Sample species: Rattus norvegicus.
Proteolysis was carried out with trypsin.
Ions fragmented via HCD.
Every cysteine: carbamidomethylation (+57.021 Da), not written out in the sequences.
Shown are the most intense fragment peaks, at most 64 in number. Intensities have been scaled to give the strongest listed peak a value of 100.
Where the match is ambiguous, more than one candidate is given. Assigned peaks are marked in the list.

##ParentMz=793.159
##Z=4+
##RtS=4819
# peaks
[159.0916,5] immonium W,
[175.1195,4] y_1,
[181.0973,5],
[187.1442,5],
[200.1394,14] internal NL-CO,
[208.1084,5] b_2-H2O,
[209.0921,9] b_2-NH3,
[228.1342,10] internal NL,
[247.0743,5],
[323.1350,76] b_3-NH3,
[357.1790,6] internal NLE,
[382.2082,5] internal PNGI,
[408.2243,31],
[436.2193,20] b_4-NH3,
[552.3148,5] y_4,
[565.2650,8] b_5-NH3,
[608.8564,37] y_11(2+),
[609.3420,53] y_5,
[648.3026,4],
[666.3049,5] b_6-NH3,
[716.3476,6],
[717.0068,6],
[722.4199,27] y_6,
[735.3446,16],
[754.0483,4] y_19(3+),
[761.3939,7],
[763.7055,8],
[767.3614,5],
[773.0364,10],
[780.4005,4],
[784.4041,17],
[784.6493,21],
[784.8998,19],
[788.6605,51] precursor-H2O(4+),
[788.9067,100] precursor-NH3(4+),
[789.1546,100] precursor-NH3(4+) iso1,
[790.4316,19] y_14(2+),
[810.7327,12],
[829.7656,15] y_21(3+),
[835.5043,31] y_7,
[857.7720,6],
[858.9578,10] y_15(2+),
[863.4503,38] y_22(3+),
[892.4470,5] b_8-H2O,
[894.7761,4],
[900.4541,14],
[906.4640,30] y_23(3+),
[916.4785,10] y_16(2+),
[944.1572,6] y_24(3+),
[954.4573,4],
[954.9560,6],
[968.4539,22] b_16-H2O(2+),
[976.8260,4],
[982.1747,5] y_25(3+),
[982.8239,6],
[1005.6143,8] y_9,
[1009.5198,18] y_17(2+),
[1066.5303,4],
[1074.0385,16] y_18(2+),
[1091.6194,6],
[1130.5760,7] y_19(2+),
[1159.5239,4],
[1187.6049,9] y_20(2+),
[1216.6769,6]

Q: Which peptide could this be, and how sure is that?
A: QPNLETINLEWDHPEHPNGILIGYTLR
Confidence: firm, 99%

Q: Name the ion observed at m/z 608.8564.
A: The ion y_11(2+) accounts for m/z 608.8564: the last 11 residues (PNGILIGYTLR), charge 2+.

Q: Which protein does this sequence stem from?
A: Neurofascin (Nfasc, P97685), residues 835 to 861.

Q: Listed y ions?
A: y1, y4, y5, y6, y7, y9, y11, y14, y15, y16, y17, y18, y19, y20, y21, y22, y23, y24 and y25.

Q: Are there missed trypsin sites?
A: No missed sites.